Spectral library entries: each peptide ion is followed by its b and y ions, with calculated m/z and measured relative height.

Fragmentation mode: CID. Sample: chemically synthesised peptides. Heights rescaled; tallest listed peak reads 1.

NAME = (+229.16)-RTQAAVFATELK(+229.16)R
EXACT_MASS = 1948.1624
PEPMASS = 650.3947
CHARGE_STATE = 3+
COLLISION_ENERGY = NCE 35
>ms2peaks
{266.692, 0.02} (y2++)
{323.234, 0.30} (y3++)
{379.230, 0.21} (b5++)
{386.271, 0.14} (b1)
{387.755, 0.06} (y4++)
{428.764, 0.32} (b6++)
{438.279, 0.05} (y5++)
{473.798, 0.06} (y6++)
{487.319, 0.05} (b2)
{502.298, 0.42} (b7++)
{532.377, 0.06} (y2)
{537.817, 0.41} (b8++)
{547.332, 0.06} (y7++)
{588.340, 0.15} (b9++)
{596.866, 0.06} (y8++)
{615.378, 0.11} (b3)
{632.385, 0.24} (y9++)
{652.862, 0.05} (b10++)
{667.903, 0.06} (y10++)
{686.415, 0.05} (b4)
{709.404, 0.11} (b11++)
{731.933, 0.18} (y11++)
{757.452, 0.14} (b5)
{774.503, 0.11} (y4)
{782.456, 0.70} (y12++)
{856.520, 0.18} (b6)
{875.551, 0.26} (y5)
{888.033, 1.00} (b12++)
{946.588, 0.08} (y6)
{1003.589, 0.05} (b7)
{1074.626, 0.06} (b8)
{1093.657, 0.09} (y7)
{1175.673, 0.02} (b9)
{1192.725, 0.03} (y8)
{1263.762, 0.02} (y9)
{1304.716, 0.11} (b10)
{1417.800, 0.02} (b11)

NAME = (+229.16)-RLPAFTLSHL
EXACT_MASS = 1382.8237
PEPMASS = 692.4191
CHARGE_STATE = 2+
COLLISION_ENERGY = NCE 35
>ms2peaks
{269.161, 0.22} (y2)
{356.193, 0.15} (y3)
{386.271, 0.14} (b1)
{407.760, 0.01} (b5++)
{458.284, 0.08} (b6++)
{469.277, 0.06} (y4)
{499.355, 0.09} (b2)
{514.826, 0.21} (b7++)
{558.342, 0.45} (b8++)
{570.325, 0.12} (y5)
{596.408, 0.07} (b3)
{626.872, 1.00} (b9++)
{667.445, 0.09} (b4)
{717.393, 0.05} (y6)
{788.430, 0.02} (y7)
{814.514, 0.17} (b5)
{885.483, 0.14} (y8)
{915.561, 0.12} (b6)
{998.567, 0.08} (y9)
{1028.645, 0.39} (b7)
{1115.677, 0.66} (b8)

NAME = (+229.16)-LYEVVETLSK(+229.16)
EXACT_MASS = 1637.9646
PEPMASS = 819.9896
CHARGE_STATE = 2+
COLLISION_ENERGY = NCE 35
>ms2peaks
{343.254, 0.25} (b1)
{376.276, 0.17} (y1)
{463.308, 0.43} (y2)
{506.318, 0.21} (b2)
{576.392, 0.23} (y3)
{635.360, 1.00} (b3)
{677.440, 0.59} (y4)
{734.429, 0.81} (b4)
{806.482, 0.44} (y5)
{833.497, 0.40} (b5)
{905.551, 0.73} (y6)
{962.540, 0.55} (b6)
{1004.619, 0.56} (y7)
{1063.587, 0.28} (b7)
{1133.661, 0.37} (y8)
{1176.671, 0.10} (b8)
{1263.703, 0.12} (b9)
{1296.725, 0.56} (y9)

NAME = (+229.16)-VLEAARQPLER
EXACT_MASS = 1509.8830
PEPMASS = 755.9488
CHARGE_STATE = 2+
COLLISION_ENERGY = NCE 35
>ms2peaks
{329.239, 0.24} (b1)
{435.274, 0.07} (b6++)
{442.323, 0.17} (b2)
{470.770, 0.10} (y8++)
{499.303, 0.07} (b7++)
{514.298, 0.27} (y4)
{535.291, 0.02} (y9++)
{547.830, 0.05} (b8++)
{571.365, 0.49} (b3)
{591.833, 0.05} (y10++)
{604.372, 0.22} (b9++)
{642.357, 0.34} (y5)
{668.893, 1.00} (b10++)
{713.440, 0.24} (b5)
{798.458, 0.05} (y6)
{869.541, 0.29} (b6)
{940.532, 0.22} (y8)
{997.599, 0.15} (b7)
{1069.575, 0.05} (y9)
{1182.659, 0.07} (y10)
{1207.736, 0.10} (b9)
{1336.779, 0.80} (b10)

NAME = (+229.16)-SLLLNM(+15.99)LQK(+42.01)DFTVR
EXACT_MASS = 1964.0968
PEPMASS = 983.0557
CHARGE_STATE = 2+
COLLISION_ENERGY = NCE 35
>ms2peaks
{317.202, 0.16} (b1)
{375.235, 0.11} (y3)
{430.286, 0.48} (b2)
{522.303, 1.00} (y4)
{543.370, 0.32} (b3)
{637.330, 0.06} (y5)
{655.332, 0.03} (y10++)
{656.454, 0.80} (b4)
{664.894, 0.08} (b9++)
{711.874, 0.03} (y11++)
{770.497, 0.10} (b5)
{807.436, 0.36} (y6)
{917.533, 0.37} (b6)
{935.495, 0.28} (y7)
{1030.617, 0.24} (b7)
{1048.579, 0.15} (y8)
{1158.675, 0.17} (b8)
{1195.614, 0.09} (y9)
{1309.657, 0.23} (y10)
{1328.781, 0.09} (b9)
{1422.741, 0.21} (y11)
{1443.808, 0.53} (b10)
{1535.825, 0.05} (y12)
{1648.909, 0.06} (y13)
{1790.992, 0.05} (b13)

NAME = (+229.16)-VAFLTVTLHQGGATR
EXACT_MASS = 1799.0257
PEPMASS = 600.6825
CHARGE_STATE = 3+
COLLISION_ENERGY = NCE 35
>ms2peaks
{175.119, 0.03} (y1)
{231.127, 0.01} (y5++)
{276.167, 0.02} (y2)
{329.239, 0.11} (b1)
{347.204, 0.03} (y3)
{363.686, 0.34} (y7++)
{400.276, 0.05} (b2)
{404.225, 0.07} (y4)
{420.228, 0.10} (y8++)
{461.247, 0.59} (y5)
{470.752, 0.30} (y9++)
{520.286, 0.20} (y10++)
{547.344, 0.21} (b3)
{570.810, 0.29} (y11++)
{589.305, 1.00} (y6)
{606.371, 0.14} (b9++)
{627.352, 0.06} (y12++)
{660.428, 0.23} (b4)
{670.400, 0.54} (b10++)
{698.911, 0.08} (b11++)
{700.886, 0.03} (y13++)
{726.364, 0.84} (y7)
{727.422, 0.36} (b12++)
{736.404, 0.07} (y14++)
{761.476, 0.28} (b5)
{762.940, 0.14} (b13++)
{813.464, 0.13} (b14++)
{839.448, 0.20} (y8)
{860.544, 0.15} (b6)
{940.496, 0.17} (y9)
{961.592, 0.15} (b7)
{1039.564, 0.04} (y10)
{1074.676, 0.07} (b8)

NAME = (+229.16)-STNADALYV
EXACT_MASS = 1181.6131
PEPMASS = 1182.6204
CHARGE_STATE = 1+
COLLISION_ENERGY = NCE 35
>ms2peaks
{418.250, 0.02} (b2)
{532.293, 0.05} (b3)
{603.330, 0.09} (b4)
{718.357, 0.78} (b5)
{789.394, 0.46} (b6)
{902.478, 1.00} (b7)
{1065.541, 0.89} (b8)

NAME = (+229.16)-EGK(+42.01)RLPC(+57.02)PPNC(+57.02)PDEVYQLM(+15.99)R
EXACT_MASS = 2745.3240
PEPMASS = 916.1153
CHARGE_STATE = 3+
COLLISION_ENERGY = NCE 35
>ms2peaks
{359.213, 0.07} (b1)
{371.724, 0.11} (b4++)
{416.234, 0.03} (b2)
{428.266, 0.03} (b5++)
{476.793, 0.01} (b6++)
{477.739, 0.01} (y7++)
{535.253, 0.01} (y8++)
{556.808, 0.25} (b7++)
{563.297, 0.04} (y4)
{583.779, 0.03} (y9++)
{586.340, 0.05} (b3)
{605.334, 0.07} (b8++)
{653.861, 0.04} (b9++)
{663.794, 0.04} (y10++)
{710.882, 0.17} (b10++)
{720.816, 0.03} (y11++)
{726.360, 0.08} (y5)
{742.441, 0.10} (b4)
{769.342, 0.08} (y12++)
{790.897, 0.20} (b11++)
{817.869, 0.26} (y13++)
{825.429, 0.05} (y6)
{839.424, 0.13} (b12++)
{855.525, 0.08} (b5)
{896.937, 1.00} (b13++)
{897.884, 0.41} (y14++)
{946.410, 0.02} (y15++)
{952.578, 0.03} (b6)
{954.471, 0.19} (y7)
{961.459, 0.27} (b14++)
{1002.952, 0.04} (y16++)
{1010.993, 0.20} (b15++)
{1069.498, 0.04} (y8)
{1081.003, 0.04} (y17++)
{1092.524, 0.15} (b16++)
{1112.608, 0.12} (b7)
{1156.554, 0.22} (b17++)
{1166.056, 0.03} (y18++)
{1166.551, 0.13} (y9)
{1194.567, 0.08} (y19++)
{1209.661, 0.01} (b8)
{1213.096, 0.12} (b18++)
{1286.613, 0.12} (b19++)
{1326.582, 0.03} (y10)
{1420.757, 0.03} (b10)
{1440.625, 0.02} (y11)
{1537.677, 0.03} (y12)
{1634.730, 0.03} (y13)
{1677.840, 0.04} (b12)
{1891.814, 0.01} (y15)

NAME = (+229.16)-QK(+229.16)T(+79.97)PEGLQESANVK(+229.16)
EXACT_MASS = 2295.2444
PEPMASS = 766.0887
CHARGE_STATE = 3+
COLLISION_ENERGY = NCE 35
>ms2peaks
{330.716, 0.06} (y4++)
{358.229, 0.21} (b1)
{374.232, 0.01} (y5++)
{376.276, 0.49} (y1)
{438.753, 0.02} (y6++)
{448.754, 0.10} (b3++)
{475.344, 0.11} (y2)
{497.280, 0.03} (b4++)
{502.782, 0.04} (y7++)
{559.324, 0.12} (y8++)
{561.802, 0.41} (b5++)
{589.387, 0.23} (y3)
{590.312, 0.19} (b6++)
{646.854, 0.40} (b7++)
{652.356, 0.03} (y10++)
{660.424, 0.17} (y4)
{700.883, 0.82} (y11++)
{710.884, 0.27} (b8++)
{715.487, 0.20} (b2)
{747.456, 1.00} (y5)
{775.405, 0.14} (b9++)
{791.390, 0.03} (y12++)
{818.921, 0.08} (b10++)
{854.440, 0.07} (b11++)
{876.499, 0.20} (y6)
{896.501, 0.08} (b3)
{911.461, 0.21} (b12++)
{960.995, 0.14} (b13++)
{970.019, 0.12} (y13++)
{993.553, 0.02} (b4)
{1004.557, 0.19} (y7)
{1117.641, 0.06} (y8)
{1122.596, 0.03} (b5)
{1174.663, 0.21} (y9)
{1292.702, 0.03} (b7)
{1303.706, 0.03} (y10)
{1400.758, 0.55} (y11)
{1420.760, 0.01} (b8)

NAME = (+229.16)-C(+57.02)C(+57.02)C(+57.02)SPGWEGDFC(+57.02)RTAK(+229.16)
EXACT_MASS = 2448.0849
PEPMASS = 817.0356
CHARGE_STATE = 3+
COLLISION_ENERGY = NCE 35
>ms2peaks
{352.734, 0.03} (y4++)
{376.276, 0.21} (y1)
{390.201, 0.10} (b1)
{432.750, 0.14} (y5++)
{447.313, 0.21} (y2)
{506.284, 1.00} (y6++)
{548.361, 0.29} (y3)
{550.232, 0.12} (b2)
{563.797, 0.06} (y7++)
{592.308, 0.65} (y8++)
{656.829, 0.06} (y9++)
{704.462, 0.04} (y4)
{710.262, 0.17} (b3)
{749.869, 0.13} (y10++)
{778.380, 0.09} (y11++)
{797.294, 0.45} (b4)
{826.906, 0.10} (y12++)
{864.492, 0.04} (y5)
{870.422, 0.17} (y13++)
{894.347, 0.08} (b5)
{950.438, 0.08} (y14++)
{951.368, 0.39} (b6)
{1001.897, 0.03} (b14++)
{1011.561, 0.16} (y6)
{1030.453, 0.32} (y15++)
{1037.416, 0.10} (b15++)
{1126.588, 0.05} (y7)
{1137.448, 0.35} (b7)
{1183.609, 0.09} (y8)
{1266.490, 0.32} (b8)
{1312.652, 0.04} (y9)
{1323.512, 0.03} (b9)
{1438.539, 0.44} (b10)
{1585.607, 0.03} (b11)
{1652.805, 0.03} (y12)

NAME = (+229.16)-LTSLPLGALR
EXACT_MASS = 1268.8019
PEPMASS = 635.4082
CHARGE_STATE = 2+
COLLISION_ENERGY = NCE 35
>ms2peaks
{288.203, 0.03} (y2)
{313.703, 0.01} (y6++)
{343.254, 0.35} (b1)
{359.240, 0.04} (y3)
{413.761, 0.01} (y8++)
{416.262, 0.06} (y4)
{444.302, 0.11} (b2)
{464.285, 0.02} (y9++)
{529.346, 0.05} (y5)
{531.334, 0.23} (b3)
{626.398, 1.00} (y6)
{644.418, 0.26} (b4)
{739.482, 0.08} (y7)
{741.471, 0.03} (b5)
{826.515, 0.20} (y8)
{854.555, 0.11} (b6)
{911.576, 0.09} (b7)
{927.562, 0.59} (y9)
{982.613, 0.20} (b8)
{1095.698, 0.19} (b9)

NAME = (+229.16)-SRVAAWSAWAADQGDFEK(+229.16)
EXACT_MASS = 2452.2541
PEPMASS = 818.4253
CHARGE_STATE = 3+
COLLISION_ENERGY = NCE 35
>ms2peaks
{357.727, 0.02} (b5++)
{376.276, 0.20} (y1)
{450.766, 0.04} (b6++)
{473.303, 0.03} (b2)
{476.750, 0.02} (y6++)
{494.282, 0.07} (b7++)
{505.318, 0.16} (y2)
{529.801, 0.19} (b8++)
{534.264, 0.02} (y7++)
{569.783, 0.01} (y8++)
{572.372, 0.02} (b3)
{605.301, 0.02} (y9++)
{622.841, 0.32} (b9++)
{643.409, 0.04} (b4)
{652.387, 0.50} (y3)
{658.359, 0.45} (b10++)
{693.878, 0.28} (b11++)
{698.341, 0.06} (y10++)
{714.446, 0.05} (b5)
{733.859, 0.02} (y11++)
{751.391, 1.00} (b12++)
{767.414, 0.20} (y4)
{777.375, 0.02} (y12++)
{824.435, 0.26} (y5)
{843.931, 0.10} (b14++)
{870.415, 0.02} (y13++)
{900.525, 0.08} (b6)
{901.445, 0.70} (b15++)
{905.934, 0.03} (y14++)
{952.494, 0.32} (y6)
{974.979, 0.19} (b16++)
{987.557, 0.05} (b7)
{990.986, 0.04} (y16++)
{1039.500, 0.26} (b17++)
{1058.594, 0.22} (b8)
{1067.521, 0.26} (y7)
{1069.037, 0.12} (y17++)
{1138.558, 0.23} (y8)
{1209.595, 0.12} (y9)
{1244.674, 0.08} (b9)
{1315.711, 0.07} (b10)
{1386.748, 0.04} (b11)
{1395.674, 0.02} (y10)
{1501.775, 0.03} (b12)

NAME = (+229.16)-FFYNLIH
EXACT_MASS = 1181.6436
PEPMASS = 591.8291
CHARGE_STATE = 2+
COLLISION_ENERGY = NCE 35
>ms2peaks
{269.161, 0.05} (y2)
{377.239, 0.01} (b1)
{524.307, 0.03} (b2)
{687.370, 0.02} (b3)
{801.413, 0.18} (b4)
{806.420, 0.01} (y6)
{914.497, 0.37} (b5)
{1027.581, 1.00} (b6)

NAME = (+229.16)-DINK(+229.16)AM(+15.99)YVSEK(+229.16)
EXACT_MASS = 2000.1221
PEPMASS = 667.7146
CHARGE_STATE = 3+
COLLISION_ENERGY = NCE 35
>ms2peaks
{376.276, 0.33} (y1)
{465.295, 0.33} (b4++)
{501.262, 0.67} (y6++)
{574.331, 0.33} (b6++)
{592.350, 1.00} (y3)
{655.863, 0.33} (b7++)
{691.419, 0.67} (y4)
{705.397, 0.67} (b8++)
{828.973, 0.33} (y10++)
{854.482, 0.67} (y5)